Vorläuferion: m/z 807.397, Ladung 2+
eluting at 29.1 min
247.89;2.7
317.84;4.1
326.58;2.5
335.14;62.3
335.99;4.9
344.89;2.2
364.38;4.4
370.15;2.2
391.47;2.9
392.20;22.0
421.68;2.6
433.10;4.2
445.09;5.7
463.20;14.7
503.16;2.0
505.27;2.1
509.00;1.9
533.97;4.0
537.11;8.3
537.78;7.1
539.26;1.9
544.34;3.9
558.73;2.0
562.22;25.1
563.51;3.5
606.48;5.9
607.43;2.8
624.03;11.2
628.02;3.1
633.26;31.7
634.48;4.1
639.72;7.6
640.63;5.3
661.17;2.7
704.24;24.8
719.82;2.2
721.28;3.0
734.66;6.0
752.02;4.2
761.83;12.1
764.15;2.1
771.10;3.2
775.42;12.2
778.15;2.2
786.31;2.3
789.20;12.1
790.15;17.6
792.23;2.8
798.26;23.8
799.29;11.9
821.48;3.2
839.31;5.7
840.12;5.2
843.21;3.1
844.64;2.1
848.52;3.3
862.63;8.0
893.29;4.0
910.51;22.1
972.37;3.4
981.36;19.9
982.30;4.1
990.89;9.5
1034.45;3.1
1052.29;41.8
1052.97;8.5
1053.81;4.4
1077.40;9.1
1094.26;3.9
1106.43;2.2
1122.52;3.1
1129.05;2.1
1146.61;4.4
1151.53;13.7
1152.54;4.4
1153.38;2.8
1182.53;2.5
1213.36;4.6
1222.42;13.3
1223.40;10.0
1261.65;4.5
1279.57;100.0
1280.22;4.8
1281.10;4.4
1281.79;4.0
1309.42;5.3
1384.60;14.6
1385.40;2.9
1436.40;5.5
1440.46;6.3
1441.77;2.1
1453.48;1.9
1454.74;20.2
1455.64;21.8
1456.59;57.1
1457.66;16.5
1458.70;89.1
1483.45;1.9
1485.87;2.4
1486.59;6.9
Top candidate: (+304.21)-SAVAAASQSSDC(+57.02)R (99%)
Mods: a TMTpro tag on the N-terminus and carbamidomethylation on C12
Formula: C57[13C]7H109N19[15N]2O25S
Calculated mass: 1612.7800 Da
Backbone bonds with an ion: 9 of 12
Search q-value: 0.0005
Protein match: Isoform 10 of Sorbin and SH3 domain-containing protein 2 (SORBS2, O94875-10)
Species: Homo sapiens
Marked peaks: 1279.57: b11, 335.14: y2, 1052.29: y10, 633.26: b4, 562.22: b3, 704.24: b5, 798.26: precursor-H2O++, 910.51: y8, 392.20: b1, 981.36: y9, 463.20: b2, 1151.53: y11, 1222.42: y12, 775.42: b6, 624.03: y5, 1223.40: y12 M+1, 1077.40: b9, 537.11: y4, 839.31: y7, 445.09: b2-H2O, 1261.65: b11-H2O, 1146.61: b10-H2O, 1152.54: y11 M+1, 433.10: y3-NH3, 982.30: y9 M+1, 893.29: y8-NH3, 544.34: b3-H2O, 972.37: b8-H2O, 1034.45: y10-H2O

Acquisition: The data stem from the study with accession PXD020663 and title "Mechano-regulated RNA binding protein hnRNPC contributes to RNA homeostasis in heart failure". In terms of species, the sample is from Homo sapiens. Cleaved with trypsin. Peptides were fragmented with CID and the spectra were recorded on Orbitrap Fusion Lumos. Fragment tolerance: 0.5 m/z.